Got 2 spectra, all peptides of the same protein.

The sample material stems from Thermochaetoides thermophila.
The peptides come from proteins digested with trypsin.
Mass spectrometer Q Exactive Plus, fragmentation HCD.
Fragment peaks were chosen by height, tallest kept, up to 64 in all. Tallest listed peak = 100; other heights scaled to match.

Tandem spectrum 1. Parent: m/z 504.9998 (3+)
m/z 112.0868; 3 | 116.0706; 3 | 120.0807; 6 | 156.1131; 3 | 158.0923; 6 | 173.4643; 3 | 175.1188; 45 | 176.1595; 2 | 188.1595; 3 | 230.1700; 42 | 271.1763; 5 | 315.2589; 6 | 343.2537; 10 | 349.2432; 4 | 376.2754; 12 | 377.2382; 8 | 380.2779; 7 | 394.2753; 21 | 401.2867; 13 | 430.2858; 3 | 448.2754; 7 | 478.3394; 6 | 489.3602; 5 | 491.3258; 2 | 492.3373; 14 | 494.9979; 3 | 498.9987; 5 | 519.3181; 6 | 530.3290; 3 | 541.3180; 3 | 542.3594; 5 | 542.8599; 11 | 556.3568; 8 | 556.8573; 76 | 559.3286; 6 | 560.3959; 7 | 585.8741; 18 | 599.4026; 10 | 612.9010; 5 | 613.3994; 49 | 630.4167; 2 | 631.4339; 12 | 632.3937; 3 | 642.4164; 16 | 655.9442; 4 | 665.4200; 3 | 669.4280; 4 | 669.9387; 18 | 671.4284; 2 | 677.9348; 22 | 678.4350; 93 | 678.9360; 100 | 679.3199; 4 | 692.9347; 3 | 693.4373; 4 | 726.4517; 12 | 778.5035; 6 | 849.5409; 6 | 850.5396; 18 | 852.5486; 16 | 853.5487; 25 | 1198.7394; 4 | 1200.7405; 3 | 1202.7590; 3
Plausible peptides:
#1 (+229.16)-LSK(+229.16)PVELLR (99%)
Ions assigned:
m/z 112.0868; 3 imm. R-NH3 | 116.0706; 3 ? | 120.0807; 6 ? | 156.1131; 3 ? | 158.0923; 6 y1-NH3 | 173.4643; 3 ? | 175.1188; 45 y1 | 176.1595; 2 ? | 188.1595; 3 ? | 230.1700; 42 whole tag | 271.1763; 5 y2-NH3 | 315.2589; 6 a1 | 343.2537; 10 b1 | 349.2432; 4 ? | 376.2754; 12 ? | 377.2382; 8 ? | 380.2779; 7 ? | 394.2753; 21 b3(2+) | 401.2867; 13 y3 | 430.2858; 3 b2 | 448.2754; 7 ? | 478.3394; 6 ? | 489.3602; 5 ? | 491.3258; 2 ? | 492.3373; 14 b5(2+) | 494.9979; 3 ? | 498.9987; 5 p-H2O(3+) | 519.3181; 6 ? | 530.3290; 3 y4 | 541.3180; 3 ? | 542.3594; 5 y7(2+) | 542.8599; 11 ? | 556.3568; 8 ? | 556.8573; 76 b6(2+) | 559.3286; 6 ? | 560.3959; 7 ? | 585.8741; 18 y8(2+) | 599.4026; 10 ? | 612.9010; 5 ? | 613.3994; 49 b7(2+) | 630.4167; 2 ? | 631.4339; 12 ? | 632.3937; 3 ? | 642.4164; 16 ? | 655.9442; 4 ? | 665.4200; 3 ? | 669.4280; 4 ? | 669.9387; 18 b8(2+) | 671.4284; 2 ? | 677.9348; 22 ? | 678.4350; 93 ? | 678.9360; 100 ? | 679.3199; 4 ? | 692.9347; 3 ? | 693.4373; 4 ? | 726.4517; 12 y6 | 778.5035; 6 ? | 849.5409; 6 ? | 850.5396; 18 ? | 852.5486; 16 ? | 853.5487; 25 ? | 1198.7394; 4 ? | 1200.7405; 3 ? | 1202.7590; 3 ?

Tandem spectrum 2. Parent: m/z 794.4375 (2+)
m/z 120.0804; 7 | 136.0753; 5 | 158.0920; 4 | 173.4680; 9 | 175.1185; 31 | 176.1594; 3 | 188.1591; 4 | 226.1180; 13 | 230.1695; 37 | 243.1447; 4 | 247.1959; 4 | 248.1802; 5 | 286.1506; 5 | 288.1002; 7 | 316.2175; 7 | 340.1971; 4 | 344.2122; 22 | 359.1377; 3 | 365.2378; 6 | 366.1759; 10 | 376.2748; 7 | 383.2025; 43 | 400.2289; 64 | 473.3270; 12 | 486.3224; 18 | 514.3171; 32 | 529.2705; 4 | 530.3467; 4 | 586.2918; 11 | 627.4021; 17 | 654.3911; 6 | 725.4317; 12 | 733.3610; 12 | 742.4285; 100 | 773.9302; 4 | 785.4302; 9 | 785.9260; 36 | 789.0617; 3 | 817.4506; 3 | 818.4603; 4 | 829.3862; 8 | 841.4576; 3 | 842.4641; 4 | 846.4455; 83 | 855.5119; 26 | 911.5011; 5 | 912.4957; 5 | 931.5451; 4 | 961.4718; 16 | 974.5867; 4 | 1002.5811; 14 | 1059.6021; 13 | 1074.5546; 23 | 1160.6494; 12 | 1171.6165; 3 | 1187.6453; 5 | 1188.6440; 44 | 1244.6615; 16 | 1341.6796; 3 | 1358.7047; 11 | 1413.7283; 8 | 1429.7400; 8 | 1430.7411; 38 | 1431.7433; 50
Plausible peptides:
#1 (+229.16)-NGILDLFGEPQR (99%)
Ions assigned:
m/z 120.0804; 7 imm. F | 136.0753; 5 ? | 158.0920; 4 y1-NH3 | 173.4680; 9 ? | 175.1185; 31 y1 | 176.1594; 3 ? | 188.1591; 4 ? | 226.1180; 13 internal PQ | 230.1695; 37 whole tag | 243.1447; 4 ? | 247.1959; 4 ? | 248.1802; 5 ? | 286.1506; 5 y2-NH3 | 288.1002; 7 ? | 316.2175; 7 a1 | 340.1971; 4 ? | 344.2122; 22 b1 | 359.1377; 3 ? | 365.2378; 6 ? | 366.1759; 10 ? | 376.2748; 7 ? | 383.2025; 43 y3-NH3 | 400.2289; 64 y3 | 473.3270; 12 ? | 486.3224; 18 a3 | 514.3171; 32 b3 | 529.2705; 4 y4 | 530.3467; 4 ? | 586.2918; 11 y5 | 627.4021; 17 b4 | 654.3911; 6 ? | 725.4317; 12 ? | 733.3610; 12 y6 | 742.4285; 100 b5 | 773.9302; 4 ? | 785.4302; 9 p-H2O(2+) | 785.9260; 36 p-NH3(2+) | 789.0617; 3 ? | 817.4506; 3 ? | 818.4603; 4 ? | 829.3862; 8 ? | 841.4576; 3 ? | 842.4641; 4 ? | 846.4455; 83 y7 | 855.5119; 26 b6 | 911.5011; 5 ? | 912.4957; 5 ? | 931.5451; 4 ? | 961.4718; 16 y8 | 974.5867; 4 a7 | 1002.5811; 14 b7 | 1059.6021; 13 b8 | 1074.5546; 23 y9 | 1160.6494; 12 a9 | 1171.6165; 3 b9-NH3 | 1187.6453; 5 y10 | 1188.6440; 44 b9 | 1244.6615; 16 y11 | 1341.6796; 3 ? | 1358.7047; 11 ? | 1413.7283; 8 ? | 1429.7400; 8 ? | 1430.7411; 38 ? | 1431.7433; 50 ?

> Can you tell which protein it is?
Cholesterol oxidase (CTHT_0027980, G0S7F7, Chaetomium thermophilum).

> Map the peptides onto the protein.
LSKPVELLR (109-117), NGILDLFGEPQR (692-703).

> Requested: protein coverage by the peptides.
The coverage comes to 21 of 1364 residues, or 2%.